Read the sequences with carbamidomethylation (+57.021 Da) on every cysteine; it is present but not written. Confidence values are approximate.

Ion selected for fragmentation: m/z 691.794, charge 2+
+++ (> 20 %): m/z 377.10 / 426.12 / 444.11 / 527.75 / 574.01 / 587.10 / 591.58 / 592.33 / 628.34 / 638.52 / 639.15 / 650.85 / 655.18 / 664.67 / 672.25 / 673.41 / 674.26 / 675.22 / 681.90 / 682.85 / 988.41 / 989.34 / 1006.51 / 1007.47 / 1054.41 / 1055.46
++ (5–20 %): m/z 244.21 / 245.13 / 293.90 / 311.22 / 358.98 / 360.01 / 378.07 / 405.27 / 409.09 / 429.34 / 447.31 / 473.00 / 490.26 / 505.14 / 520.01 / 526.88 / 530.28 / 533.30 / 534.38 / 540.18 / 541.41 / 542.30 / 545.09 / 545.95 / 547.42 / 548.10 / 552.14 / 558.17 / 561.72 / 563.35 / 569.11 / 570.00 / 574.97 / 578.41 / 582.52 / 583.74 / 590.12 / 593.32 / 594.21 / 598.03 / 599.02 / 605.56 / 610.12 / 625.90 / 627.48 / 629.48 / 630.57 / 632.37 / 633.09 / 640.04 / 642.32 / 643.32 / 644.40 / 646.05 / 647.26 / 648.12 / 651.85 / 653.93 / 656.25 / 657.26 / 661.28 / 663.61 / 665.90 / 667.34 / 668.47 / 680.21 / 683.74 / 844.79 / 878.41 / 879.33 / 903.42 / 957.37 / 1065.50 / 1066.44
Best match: EAQPPHMSQPNM[+15.9949], very strong, 99%
PTMs: oxidation on M12
Chemical formula: C56H87N17O20S2
Intensity explained: 36%
Cleavages seen: 6 of 11
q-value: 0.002
Observed mass: 1381.573 Da
Peak annotations: 311.22: b3-H2O+, 377.10: y3+, 378.07: y3+ M+1, 409.09: b4-NH3+, 426.12: b4+, 527.75: y9++, 592.33: y5+, 593.32: y5+ M+1, 627.48: y11++, 632.37: a6+, 642.32: b6-H2O+, 643.32: b6-H2O+ M+1, 682.85: precursor-H2O++, 878.41: b8+, 957.37: y8+, 988.41: b9-H2O+, 989.34: b9-H2O+ M+1, 1006.51: b9+, 1007.47: b9+ M+1, 1054.41: y9+, 1055.46: y9+ M+1

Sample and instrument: The protease used was trypsin. Fragment ions were generated by CID. The fragment scans are low resolution (about ±0.5 m/z).